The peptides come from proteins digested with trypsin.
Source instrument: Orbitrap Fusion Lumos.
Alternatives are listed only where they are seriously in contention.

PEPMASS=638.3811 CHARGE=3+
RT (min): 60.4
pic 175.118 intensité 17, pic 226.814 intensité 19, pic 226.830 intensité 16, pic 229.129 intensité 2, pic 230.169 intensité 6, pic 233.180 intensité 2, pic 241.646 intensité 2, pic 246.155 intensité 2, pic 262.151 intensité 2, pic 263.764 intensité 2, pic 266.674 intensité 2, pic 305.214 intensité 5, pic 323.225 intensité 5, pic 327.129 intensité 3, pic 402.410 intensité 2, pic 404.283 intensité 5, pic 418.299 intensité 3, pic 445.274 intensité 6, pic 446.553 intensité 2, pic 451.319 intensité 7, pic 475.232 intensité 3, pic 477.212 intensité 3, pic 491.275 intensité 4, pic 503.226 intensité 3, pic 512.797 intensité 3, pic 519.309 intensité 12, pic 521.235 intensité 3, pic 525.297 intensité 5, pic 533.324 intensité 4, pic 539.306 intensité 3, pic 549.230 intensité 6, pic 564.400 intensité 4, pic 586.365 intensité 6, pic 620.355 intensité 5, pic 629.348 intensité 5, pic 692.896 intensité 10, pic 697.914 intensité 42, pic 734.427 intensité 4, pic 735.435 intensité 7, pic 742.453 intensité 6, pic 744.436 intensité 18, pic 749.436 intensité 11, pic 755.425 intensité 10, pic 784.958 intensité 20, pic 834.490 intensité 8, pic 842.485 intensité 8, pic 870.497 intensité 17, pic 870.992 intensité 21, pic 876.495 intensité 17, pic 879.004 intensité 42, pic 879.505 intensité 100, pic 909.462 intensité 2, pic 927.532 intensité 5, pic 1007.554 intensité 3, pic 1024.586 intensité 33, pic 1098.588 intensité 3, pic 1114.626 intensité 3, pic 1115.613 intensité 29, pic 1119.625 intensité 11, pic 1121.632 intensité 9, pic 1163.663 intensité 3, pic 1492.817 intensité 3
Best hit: [+304.2071]-VDTLRPGQGVGLAVAR
Confidence in the match: 99%
Runners-up: n/a
Observed mass: 1912.121 Da | Order not fixed by the main ion series: L4-R5, G7-Q8, G9-V10
Marked peaks:
| m/z | ion |
|---|---|
| 175.118 | y1 |
| 246.155 | y2 |
| 586.365 | y6 |
| 742.453 | y8 |
| 927.532 | y10 |
| 1024.586 | y11 |
| 512.797 | y11++ |
| 697.914 | y14++ |
| 755.425 | y15++ |
| 404.283 | b1 |
| 519.309 | b2 |
| 620.355 | b3 |
| 445.274 | b5++ |
| 692.896 | b11++ |
| 749.436 | b12++ |
| 784.958 | b13++ |
| 834.490 | b14++ |
| 229.129 | y2-NH3 |
| 1007.554 | y11-NH3 |
| 1163.663 | y12-NH3 |
| 1492.817 | y15-NH3 |
| 305.214 | cleaved tag |